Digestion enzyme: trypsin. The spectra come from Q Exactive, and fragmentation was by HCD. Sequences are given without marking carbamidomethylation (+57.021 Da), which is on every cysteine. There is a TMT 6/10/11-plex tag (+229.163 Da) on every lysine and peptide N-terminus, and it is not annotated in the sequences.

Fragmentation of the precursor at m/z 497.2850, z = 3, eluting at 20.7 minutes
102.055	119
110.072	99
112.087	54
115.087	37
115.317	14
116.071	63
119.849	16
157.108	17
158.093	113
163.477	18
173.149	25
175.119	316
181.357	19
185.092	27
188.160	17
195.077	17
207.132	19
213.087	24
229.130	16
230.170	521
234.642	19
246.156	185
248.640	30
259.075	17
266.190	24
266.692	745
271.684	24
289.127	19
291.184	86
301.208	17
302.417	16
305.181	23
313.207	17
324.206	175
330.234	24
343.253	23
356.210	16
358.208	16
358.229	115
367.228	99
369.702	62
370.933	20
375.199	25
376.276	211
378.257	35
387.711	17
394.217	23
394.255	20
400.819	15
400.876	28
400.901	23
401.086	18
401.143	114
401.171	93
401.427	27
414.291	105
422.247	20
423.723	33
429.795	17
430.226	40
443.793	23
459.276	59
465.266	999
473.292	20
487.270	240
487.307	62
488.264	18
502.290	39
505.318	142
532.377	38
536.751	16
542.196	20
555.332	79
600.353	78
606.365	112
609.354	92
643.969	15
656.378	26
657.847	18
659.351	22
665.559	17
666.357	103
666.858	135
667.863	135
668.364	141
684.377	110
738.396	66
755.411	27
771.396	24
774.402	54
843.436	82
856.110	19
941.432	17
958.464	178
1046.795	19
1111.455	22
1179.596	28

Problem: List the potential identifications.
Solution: QELQDDKR, probability 95%

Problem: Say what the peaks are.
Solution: y1 175.119 | y2 532.377 | y2++ 266.692 | y3++ 324.206 | y6++ 502.290 | b1 358.229 | b2 487.270 | b3 600.353 | b5 843.436 | b6 958.464 | y1-H2O 157.108 | y1-NH3 158.093 | b6-NH3 941.432 | a1 330.234 | a2 459.276 | Imm-E 102.055 | Imm-R-NH3 112.087 | tag ion 230.170

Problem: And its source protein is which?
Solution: Nucleoprotein TPR (Tpr, F1MA98), residues 1016 to 1023.

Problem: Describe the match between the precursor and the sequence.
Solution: Theoretical m/z 497.2840; mass error +2.0 ppm.

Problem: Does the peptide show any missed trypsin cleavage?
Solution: It contains 1, located after K7.